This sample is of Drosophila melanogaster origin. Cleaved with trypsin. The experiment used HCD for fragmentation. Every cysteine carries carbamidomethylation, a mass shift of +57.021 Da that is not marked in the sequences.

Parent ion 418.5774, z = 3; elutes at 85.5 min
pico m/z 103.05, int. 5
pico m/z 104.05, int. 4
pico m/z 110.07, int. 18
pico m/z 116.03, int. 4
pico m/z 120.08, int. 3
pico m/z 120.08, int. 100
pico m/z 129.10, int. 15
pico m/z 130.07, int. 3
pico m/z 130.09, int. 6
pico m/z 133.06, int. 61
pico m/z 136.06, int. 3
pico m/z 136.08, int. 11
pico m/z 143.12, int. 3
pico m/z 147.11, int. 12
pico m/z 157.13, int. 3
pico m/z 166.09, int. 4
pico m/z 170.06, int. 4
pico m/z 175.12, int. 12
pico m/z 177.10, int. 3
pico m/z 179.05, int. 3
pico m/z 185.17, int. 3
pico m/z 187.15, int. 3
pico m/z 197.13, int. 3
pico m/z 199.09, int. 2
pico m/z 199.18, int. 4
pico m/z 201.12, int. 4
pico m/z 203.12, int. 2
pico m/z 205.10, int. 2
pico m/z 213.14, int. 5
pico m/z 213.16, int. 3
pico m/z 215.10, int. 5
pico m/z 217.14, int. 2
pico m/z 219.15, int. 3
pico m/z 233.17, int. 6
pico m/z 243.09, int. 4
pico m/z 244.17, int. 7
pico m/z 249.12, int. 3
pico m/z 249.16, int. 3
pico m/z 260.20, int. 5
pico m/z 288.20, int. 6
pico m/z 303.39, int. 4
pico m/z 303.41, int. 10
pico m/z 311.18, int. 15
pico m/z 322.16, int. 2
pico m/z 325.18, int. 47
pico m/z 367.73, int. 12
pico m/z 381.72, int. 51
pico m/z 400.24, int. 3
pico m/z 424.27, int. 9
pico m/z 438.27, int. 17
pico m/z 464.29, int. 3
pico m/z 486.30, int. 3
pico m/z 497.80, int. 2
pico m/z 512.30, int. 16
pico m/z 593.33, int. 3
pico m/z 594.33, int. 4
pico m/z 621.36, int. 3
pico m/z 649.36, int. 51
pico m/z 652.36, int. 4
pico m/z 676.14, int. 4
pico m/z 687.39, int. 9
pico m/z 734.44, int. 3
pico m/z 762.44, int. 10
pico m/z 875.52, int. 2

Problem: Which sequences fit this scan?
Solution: RQVAGHLIFVN
Reliability: 0.95
Could also be: none found

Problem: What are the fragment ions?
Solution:
- immonium H, 110.07
- y1-NH3, 116.03
- immonium F, 120.08
- y1, 133.06
- y2-NH3, 215.10
- b6++, 325.18
- b7++, 381.72
- b8++, 438.27
- b5, 512.30
- a6, 621.36
- b6, 649.36
- a7, 734.44
- b7, 762.44
- b8, 875.52

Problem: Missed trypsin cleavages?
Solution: No cut occurred after R1, so the count is 1.

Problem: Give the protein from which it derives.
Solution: SD06635p (CG10962, Q95R56), residues 133 to 143 (shared; other genes: 1).